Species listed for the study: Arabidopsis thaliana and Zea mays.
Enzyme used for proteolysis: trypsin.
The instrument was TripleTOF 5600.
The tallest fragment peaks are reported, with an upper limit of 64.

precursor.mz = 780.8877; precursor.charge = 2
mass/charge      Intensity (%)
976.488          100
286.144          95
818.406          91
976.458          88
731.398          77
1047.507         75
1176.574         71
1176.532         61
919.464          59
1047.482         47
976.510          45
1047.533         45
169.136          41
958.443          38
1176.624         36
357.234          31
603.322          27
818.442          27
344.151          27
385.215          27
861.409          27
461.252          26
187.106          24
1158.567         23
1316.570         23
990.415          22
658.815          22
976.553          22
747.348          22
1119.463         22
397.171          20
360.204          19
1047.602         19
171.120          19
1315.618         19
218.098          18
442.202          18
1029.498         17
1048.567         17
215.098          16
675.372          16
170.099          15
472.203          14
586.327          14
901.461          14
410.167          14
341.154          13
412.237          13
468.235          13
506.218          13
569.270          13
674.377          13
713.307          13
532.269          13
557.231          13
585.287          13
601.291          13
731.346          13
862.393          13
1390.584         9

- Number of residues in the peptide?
  The peptide has 18 residues.

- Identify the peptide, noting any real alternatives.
  GLDVEAGTSGAAATGGAR
Confidence in the match: 99%

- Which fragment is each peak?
  y12 976.49, b3 286.14, y10 818.41, y9 731.40, y13 1047.51, y14 1176.57, y11 919.46, b11 958.44, y7 603.32, internal DVE 344.15, b4 385.22, y5 461.25, y14-H2O 1158.57, y4 360.20, b2 171.12, b16 1315.62, b12 1029.50, y11-H2O 901.46, y8 674.38, y6 532.27, b6 585.29

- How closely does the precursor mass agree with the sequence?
  Theory gives m/z 780.8843; the error is then +4.4 ppm.